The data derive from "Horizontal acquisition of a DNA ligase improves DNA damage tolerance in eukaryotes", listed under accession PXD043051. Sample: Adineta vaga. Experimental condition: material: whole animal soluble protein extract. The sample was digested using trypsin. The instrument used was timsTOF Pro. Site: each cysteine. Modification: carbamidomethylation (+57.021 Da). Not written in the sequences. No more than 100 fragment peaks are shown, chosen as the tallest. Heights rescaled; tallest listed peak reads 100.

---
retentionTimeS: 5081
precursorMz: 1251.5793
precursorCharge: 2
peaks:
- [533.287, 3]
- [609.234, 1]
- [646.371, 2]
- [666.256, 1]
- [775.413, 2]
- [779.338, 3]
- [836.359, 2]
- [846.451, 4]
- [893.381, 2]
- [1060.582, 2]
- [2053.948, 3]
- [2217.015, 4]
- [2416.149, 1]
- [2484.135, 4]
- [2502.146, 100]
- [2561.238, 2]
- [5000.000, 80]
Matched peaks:
y4 533.287
b5 609.234
y5 646.371
b6 666.256
y6 775.413
b7 779.338
b8 836.359
y7 846.451
b9 893.381
y9 1060.582
y18 2053.948
y19 2217.015
precursor 2502.146
Best candidate: EGVYCGLGGPCYETIAEINMLR
Probability correct: 90%
Competing matches: none in contention
Elemental formula: C107H168N28O35S3
Calculated mass: 2501.1389 Da
Bonds covered: 12 of 21
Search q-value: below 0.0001
Precursor neutral mass: 2501.144 Da
Stretches of unproven order: E1-V3, P10-E13, T14-I15, N19-R22